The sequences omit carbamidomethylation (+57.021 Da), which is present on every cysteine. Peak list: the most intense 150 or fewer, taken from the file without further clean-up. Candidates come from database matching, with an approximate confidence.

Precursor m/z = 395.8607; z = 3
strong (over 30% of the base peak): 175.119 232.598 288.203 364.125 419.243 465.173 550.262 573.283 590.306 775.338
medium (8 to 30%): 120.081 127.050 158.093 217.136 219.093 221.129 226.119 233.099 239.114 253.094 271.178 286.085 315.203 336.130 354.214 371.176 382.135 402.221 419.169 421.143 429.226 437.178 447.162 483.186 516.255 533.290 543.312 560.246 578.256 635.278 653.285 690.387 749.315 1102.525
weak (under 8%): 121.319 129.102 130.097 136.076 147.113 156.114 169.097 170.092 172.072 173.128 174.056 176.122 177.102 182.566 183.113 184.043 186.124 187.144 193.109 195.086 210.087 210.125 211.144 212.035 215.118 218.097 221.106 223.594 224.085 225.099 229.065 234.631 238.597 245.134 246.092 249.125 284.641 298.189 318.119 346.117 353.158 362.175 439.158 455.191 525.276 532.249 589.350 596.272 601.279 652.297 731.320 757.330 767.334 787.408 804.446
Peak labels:
158.09,y1-17
172.07,int(GN)
175.12,y1
176.12,y1 13C
182.57,b3-18^2+
210.13,y3^2+
217.14,int(MI-28)
218.10,int(NM-28)
221.11,int(HT-18)
225.10,int(DH-28)
239.11,int(HT)
245.13,int(MI)
246.09,int(NM)
253.09,int(DH)
271.18,y2-17
288.20,y2
364.13,b3-18
382.14,b3
402.22,y3-17
419.24,y3
455.19,a4
465.17,b4-18
483.19,b4
516.26,y4-17
533.29,y4
573.28,y5-17
578.26,b5-18
590.31,y5
596.27,b5
635.28,b6-18
653.29,b6
749.32,b7-18
767.33,b7
787.41,y7-17
804.45,y7
Peptide matches: {"EDHTLGNMIR": "99%"}
Calculated mass: 1184.5608 Da | Intensity explained: 58% | Cleavages seen: 7 of 9 | Source protein: DNA-directed RNA polymerase II subunit RPB11 (LOC118266972, A0A2H1WXU7) | Organism: Spodoptera frugiperda | Neutral mass: 1184.560 Da | Residues whose order the peaks leave open: E1-H3

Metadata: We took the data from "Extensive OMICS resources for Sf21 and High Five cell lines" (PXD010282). Species in the dataset: Spodoptera frugiperda and Trichoplusia ni. Digestion protease: trypsin. Note that fragments of known charge are reported as if singly charged.